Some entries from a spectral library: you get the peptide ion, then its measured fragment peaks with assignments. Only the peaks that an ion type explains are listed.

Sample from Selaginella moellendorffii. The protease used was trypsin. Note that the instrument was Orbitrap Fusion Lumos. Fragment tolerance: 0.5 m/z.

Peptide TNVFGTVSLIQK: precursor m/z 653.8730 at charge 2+
588.6 <14> "y5+"
589.5 <4> "y5+ 13C"
644.7 <100> "precursor-H2O++"
687.6 <7> "y6+"
702.5 <6> "b7-NH3+"
719.6 <21> "b7+"
720.7 <4> "b7+ 13C"
788.8 <11> "y7+"
845.8 <14> "y8+"
846.8 <4> "y8+ 13C"
974.9 <5> "y9-H2O+"
992.8 <24> "y9+"
993.8 <7> "y9+ 13C"
1091.9 <5> "y10+"
1092.9 <4> "y10+ 13C"
Confidence in the match: secure, 99%

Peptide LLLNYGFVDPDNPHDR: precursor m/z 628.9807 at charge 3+
617.6 <45> "b5+"
618.6 <13> "b5+ 13C"
716.6 <29> "y12++"
773.6 <44> "y13++"
789.8 <45> "b14-H2O++ or b14-NH3++"
830.3 <100> "y14++"
Confidence in the match: probable, 95%